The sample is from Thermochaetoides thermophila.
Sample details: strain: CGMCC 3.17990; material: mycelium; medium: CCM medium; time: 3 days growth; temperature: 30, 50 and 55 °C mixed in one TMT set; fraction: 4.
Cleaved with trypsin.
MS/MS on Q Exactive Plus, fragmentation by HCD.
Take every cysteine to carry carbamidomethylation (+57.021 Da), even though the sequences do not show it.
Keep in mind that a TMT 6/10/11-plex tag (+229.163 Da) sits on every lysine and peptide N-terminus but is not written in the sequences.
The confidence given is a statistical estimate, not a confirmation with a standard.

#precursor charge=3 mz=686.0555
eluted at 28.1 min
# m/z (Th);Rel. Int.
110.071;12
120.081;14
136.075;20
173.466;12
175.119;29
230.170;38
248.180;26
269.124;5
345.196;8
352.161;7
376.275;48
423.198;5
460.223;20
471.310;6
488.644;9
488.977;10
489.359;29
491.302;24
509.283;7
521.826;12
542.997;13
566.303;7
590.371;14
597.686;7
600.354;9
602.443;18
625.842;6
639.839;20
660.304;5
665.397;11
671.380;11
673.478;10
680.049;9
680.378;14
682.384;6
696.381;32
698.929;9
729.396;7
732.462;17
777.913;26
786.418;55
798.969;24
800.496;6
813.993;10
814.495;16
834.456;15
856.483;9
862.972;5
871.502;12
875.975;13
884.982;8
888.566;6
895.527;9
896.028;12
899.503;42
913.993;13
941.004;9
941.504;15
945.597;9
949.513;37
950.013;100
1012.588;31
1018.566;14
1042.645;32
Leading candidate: DDAEKNFIYLTIR (prob. 99%)
Precursor mass error: +2.0 ppm
Intensity explained: 33%
Backbone bonds with an ion: 11 of 12
Species: Chaetomium thermophilum
Neutral mass: 2055.145 Da
Annotation: imm. F at 120.081; imm. Y at 136.075; y1 at 175.119; cleaved tag at 230.170; b1 at 345.196; b2 at 460.223; b5++ at 509.283; b6++ at 566.303; b7++ at 639.839; b4 at 660.304; y5 at 665.397; precursor-H2O+++ at 680.049; precursor-NH3+++ at 680.378; b8++ at 696.381; y9++ at 698.929; KNFI internal at 732.462; b9++ at 777.913; y11++ at 798.969; b10++ at 834.456; y12++ at 856.483; b11-H2O++ at 875.975; b11++ at 884.982
Likely co-fragmented peptide: AAVEEGILPGGGTALIK/3 at m/z 685.41, with y1 at 376.275; b3 at 471.310; y2 at 489.359; b4 at 600.354; y3 at 602.443; y4 at 673.478; b5 at 729.396; b6 at 786.418; y7 at 888.566; b7 at 899.503; y8 at 945.597; b8 at 1012.588; y9 at 1042.645